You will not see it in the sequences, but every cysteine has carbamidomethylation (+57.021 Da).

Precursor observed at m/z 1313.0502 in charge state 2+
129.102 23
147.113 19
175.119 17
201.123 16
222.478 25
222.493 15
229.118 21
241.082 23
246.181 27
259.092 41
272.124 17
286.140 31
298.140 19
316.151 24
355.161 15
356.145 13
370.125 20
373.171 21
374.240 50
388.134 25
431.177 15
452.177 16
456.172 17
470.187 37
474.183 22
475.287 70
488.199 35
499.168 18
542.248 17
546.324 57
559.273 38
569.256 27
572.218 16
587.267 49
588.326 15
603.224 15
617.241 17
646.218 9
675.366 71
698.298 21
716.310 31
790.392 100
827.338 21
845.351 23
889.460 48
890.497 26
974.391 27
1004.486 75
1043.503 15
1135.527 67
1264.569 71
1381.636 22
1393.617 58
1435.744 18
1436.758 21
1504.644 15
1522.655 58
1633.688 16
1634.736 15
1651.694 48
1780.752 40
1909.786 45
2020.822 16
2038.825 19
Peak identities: 147.113 y1, 246.181 y2, 374.240 y4, 475.287 y5, 546.324 y6, 675.366 y7, 790.392 y8, 889.460 y9, 1004.486 y10, 1135.527 y11, 1264.569 y12, 1393.617 y13, 1522.655 y14, 1651.694 y15, 1780.752 y16, 1909.786 y17, 2038.825 y18, 286.140 b3, 373.171 b4, 488.199 b5, 587.267 b6, 716.310 b7, 845.351 b8, 974.391 b9, 129.102 y1-H2O, 1504.644 y14-H2O, 1633.688 y15-H2O, 2020.822 y18-H2O, 355.161 b4-H2O, 470.187 b5-H2O, 569.256 b6-H2O, 698.298 b7-H2O, 827.338 b8-H2O, 559.273 a6, 201.123 int LS, 229.118 int DL, 241.082 int EE-H2O, 259.092 int EE, 298.140 int DLS-H2O, 316.151 int DLS, 370.125 int EEE-H2O, 388.134 int EEE, 431.177 int DLSD
Sequences that fit:
1. GDLSDVEEEEEEEMDVDEATGAVK | 99%
Theoretical neutral mass: 2624.0807 Da | Precursor error: +2.0 ppm | Explained intensity: 81% | Bonds covered: 20 of 23 | Taxon: Homo sapiens

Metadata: The sample analysed here came from Homo sapiens. Experimental condition: material: bladder tissue; method: LC-MS/MS, Q Exactive HF. enzyme=trypsin. Fragmentation type: HCD.